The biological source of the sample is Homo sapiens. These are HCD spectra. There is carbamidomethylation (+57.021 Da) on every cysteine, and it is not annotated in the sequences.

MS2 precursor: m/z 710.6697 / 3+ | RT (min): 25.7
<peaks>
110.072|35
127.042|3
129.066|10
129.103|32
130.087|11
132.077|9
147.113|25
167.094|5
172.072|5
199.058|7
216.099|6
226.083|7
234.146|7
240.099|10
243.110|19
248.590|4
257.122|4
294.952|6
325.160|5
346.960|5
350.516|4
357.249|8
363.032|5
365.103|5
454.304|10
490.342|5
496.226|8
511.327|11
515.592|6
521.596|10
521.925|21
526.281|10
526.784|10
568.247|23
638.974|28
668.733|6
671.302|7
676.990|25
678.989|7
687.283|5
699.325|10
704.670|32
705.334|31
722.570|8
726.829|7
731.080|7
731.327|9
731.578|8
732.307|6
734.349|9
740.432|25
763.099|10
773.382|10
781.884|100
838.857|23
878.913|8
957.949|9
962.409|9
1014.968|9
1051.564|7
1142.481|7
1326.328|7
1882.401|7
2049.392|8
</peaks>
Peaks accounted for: 147.113 -> y1, 357.249 -> y3, 454.304 -> y4, 511.327 -> y5, 740.432 -> y7, 1051.564 -> y10, 526.281 -> y10++, 781.884 -> y15++, 878.913 -> y17++, 957.949 -> y19++, 638.974 -> y19+++, 1014.968 -> y20++, 676.990 -> y20+++, 216.099 -> b2, 568.247 -> b6, 838.857 -> b17++, 129.103 -> y1-H2O, 130.087 -> y1-NH3, 773.382 -> y15-NH3++, 687.283 -> b14-NH3++, 704.670 -> prec-H2O+++, 172.072 -> NG internal, 243.110 -> NQ internal, 110.072 -> imm H, 526.784 -> y10++ iso1
Top hit: TNGTGHPGNQDSSHTQGPPLK
How sure: near certain, 99%
PTMs: none; Mass error: -0.6 ppm; Intensity explained: 61%; Organism: Homo sapiens; Order not shown by the fragments: G3-T4, G5-H6, P7-D11, S12-H14, T15-Q16, P19-L20